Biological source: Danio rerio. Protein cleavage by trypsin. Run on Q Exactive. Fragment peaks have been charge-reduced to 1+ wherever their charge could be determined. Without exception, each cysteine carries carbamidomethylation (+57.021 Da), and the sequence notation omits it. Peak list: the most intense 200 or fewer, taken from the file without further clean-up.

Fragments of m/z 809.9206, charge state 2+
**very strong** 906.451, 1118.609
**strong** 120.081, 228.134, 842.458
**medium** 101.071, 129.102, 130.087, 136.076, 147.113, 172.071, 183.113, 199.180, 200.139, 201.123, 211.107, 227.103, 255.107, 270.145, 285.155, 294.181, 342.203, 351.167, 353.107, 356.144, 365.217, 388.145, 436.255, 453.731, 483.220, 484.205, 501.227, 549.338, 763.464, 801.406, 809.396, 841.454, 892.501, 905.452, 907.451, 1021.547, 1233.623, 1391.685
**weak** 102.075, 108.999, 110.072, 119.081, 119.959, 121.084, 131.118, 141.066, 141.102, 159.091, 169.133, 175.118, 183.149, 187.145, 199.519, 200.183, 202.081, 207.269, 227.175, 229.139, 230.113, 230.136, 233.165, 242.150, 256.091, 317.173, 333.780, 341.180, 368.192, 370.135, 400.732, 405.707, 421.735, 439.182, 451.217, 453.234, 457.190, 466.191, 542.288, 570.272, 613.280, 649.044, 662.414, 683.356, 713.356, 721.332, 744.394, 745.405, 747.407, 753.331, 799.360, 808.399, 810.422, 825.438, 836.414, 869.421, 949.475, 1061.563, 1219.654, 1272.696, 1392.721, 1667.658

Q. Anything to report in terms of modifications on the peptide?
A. No, none.

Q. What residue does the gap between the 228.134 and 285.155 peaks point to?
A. For a gap of 57.021, the match is glycine (G), with residue mass 57.021.

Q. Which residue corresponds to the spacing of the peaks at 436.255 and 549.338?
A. gap=113.083; residue=leucine or isoleucine (L/I); residue mass=113.084

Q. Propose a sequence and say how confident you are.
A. LNGTDPEETILAAFK (confidence 99%)

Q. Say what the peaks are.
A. [(120.081, "immonium F"), (121.084, "immonium F iso1"), (129.102, "y1-H2O"), (130.087, "y1-NH3"), (147.113, "y1"), (172.071, "int. NG"), (199.180, "int. IL-CO"), (200.139, "a2"), (200.183, "int. IL-CO iso1"), (211.107, "b2-NH3"), (227.103, "int. PE"), (227.175, "int. IL"), (228.134, "b2"), (229.139, "b2 iso1"), (285.155, "b3"), (294.181, "y2"), (356.144, "int. PEE"), (365.217, "y3"), (368.192, "b4-H2O"), (388.145, "int. NGTD"), (436.255, "y4"), (457.190, "int. PEET"), (483.220, "b5-H2O"), (484.205, "b5-NH3"), (501.227, "b5"), (549.338, "y5"), (570.272, "int. PEETI"), (662.414, "y6"), (683.356, "int. PEETIL"), (763.464, "y7"), (801.406, "prec-NH3²⁺"), (892.501, "y8"), (1021.547, "y9"), (1118.609, "y10"), (1233.623, "y11"), (1391.685, "y13")]

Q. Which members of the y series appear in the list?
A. y1, y2, y3, y4, y5, y6, y7, y8, y9, y10, y11 and y13.

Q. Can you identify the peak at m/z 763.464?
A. The peak at m/z 763.464 is the ion y7, which here means the last 7 residues (TILAAFK), charge 1+.

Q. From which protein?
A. Myosin light chain 2 Mlc2a (myl7, Q801M3), residues 94 to 108.

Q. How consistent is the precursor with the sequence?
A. The mass error is +1.0 ppm, as the calculated m/z is 809.9198.